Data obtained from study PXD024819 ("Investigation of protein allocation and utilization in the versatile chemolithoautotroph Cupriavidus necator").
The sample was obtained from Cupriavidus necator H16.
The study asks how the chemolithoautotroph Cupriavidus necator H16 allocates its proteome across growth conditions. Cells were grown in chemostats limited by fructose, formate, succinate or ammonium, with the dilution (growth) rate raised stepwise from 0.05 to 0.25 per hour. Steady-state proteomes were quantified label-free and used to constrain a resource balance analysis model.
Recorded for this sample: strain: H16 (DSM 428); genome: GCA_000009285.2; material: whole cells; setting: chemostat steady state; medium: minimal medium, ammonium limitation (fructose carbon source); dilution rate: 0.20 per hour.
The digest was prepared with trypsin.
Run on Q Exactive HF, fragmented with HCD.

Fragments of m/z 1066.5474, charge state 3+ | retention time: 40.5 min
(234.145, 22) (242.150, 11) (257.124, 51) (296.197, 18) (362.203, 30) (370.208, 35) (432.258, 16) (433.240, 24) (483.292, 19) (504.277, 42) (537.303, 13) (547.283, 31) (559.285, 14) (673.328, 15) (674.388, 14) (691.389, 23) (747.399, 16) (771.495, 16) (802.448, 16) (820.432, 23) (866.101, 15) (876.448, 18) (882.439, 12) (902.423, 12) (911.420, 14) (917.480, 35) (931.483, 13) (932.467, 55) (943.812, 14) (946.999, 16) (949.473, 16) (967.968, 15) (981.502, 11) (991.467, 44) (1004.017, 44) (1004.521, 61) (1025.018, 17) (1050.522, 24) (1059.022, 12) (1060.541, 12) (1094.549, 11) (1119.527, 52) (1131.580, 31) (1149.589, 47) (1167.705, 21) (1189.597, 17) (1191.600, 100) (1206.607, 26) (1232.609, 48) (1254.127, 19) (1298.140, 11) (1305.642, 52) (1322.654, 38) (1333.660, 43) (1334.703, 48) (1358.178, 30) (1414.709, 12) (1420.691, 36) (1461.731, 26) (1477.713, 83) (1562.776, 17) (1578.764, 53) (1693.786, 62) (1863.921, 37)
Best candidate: ANALLAHEETVGKPGFTGVNPYEQAVAAGASK
Posterior probability: 99%
Could also be: none close
Calculated mass: 3196.6153 Da
Precursor error: +1.6 ppm
Matched intensity: 61%
Fragment matches:
* 1191.600 = y12+
* 1004.521 = b20++ isotope
* 932.467 = y19++
* 1305.642 = y13+
* 257.124 = b3+
* 1334.703 = b13+
* 1149.589 = b11+
* 1004.017 = b20++
* 504.277 = y6+
* 1322.654 = y26++
* 1863.921 = y19+
* 370.208 = b4+
* 1131.580 = b11-H2O+
* 1358.178 = y27++
* 362.203 = y4+
* 1206.607 = b12+
* 1461.731 = y15+
* 1050.522 = b10+
* 433.240 = y5+
* 820.432 = b8+
* 691.389 = b7+
* 234.145 = y2+
* 1254.127 = y25++
* 483.292 = b5+
* 1562.776 = y16+
* 1025.018 = y21++
* 1189.597 = y24++
* 946.999 = b19++
* 949.473 = b9+
* 802.448 = y9+
* 674.388 = y8+
* 559.285 = internal PGFTGV
* 931.483 = y10+
* 537.303 = b6-NH3+
* 1060.541 = p-H2O+++
* 1414.709 = y28++
* 242.150 = internal AVA
* 1094.549 = y11+
* 1298.140 = b25++